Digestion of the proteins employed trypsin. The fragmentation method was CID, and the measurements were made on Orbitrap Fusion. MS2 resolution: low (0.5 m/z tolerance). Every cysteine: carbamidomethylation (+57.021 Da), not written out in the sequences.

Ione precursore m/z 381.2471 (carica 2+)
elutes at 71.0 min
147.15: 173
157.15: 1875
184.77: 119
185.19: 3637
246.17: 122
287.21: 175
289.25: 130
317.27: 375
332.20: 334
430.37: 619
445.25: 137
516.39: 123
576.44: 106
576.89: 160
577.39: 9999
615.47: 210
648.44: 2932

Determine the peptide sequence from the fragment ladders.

The precursor's neutral mass is 760.480 Da, given m/z 381.2471 and charge 2+.

y ions read from the C-terminal end; the starting point is water plus a proton (19.018):
y1 147.15: +128.13 = K/Q
y2 246.17: +99.02 = V
y3 317.27: +71.10 = A
y4 430.37: +113.10 = L/I
y5 577.39: +147.02 = F
y6 648.44: +71.05 = A
Gap from the last y ion to MH+: 113.05 = L/I

We read the b series from the N-terminus, starting from a proton (1.007):
b2 185.19: +184.18 = a gap consistent with A + L/I, or P + S
b3 332.20: +147.01 = F
b5 516.39: +184.19 = a gap consistent with A + L/I, or P + S
b6 615.47: +99.08 = V
From: last b ion; to: whole peptide (MH+ - H2O); difference: 128.01 = K/Q

The spectrum is assigned to IAFLAVK, calculated mass 760.485 Da. Caveat: nothing in these steps tells L from I or K from Q.

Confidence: 99%
Labelled peaks:
y1 +K: 147.15
y2 +V: 246.17
y3 +A: 317.27
y4 +L: 430.37
y5 +F: 577.39
y6 +A: 648.44
b2 +IA: 185.19
b3 +F: 332.20
b5 +LA: 516.39
b6 +V: 615.47
a2: 157.15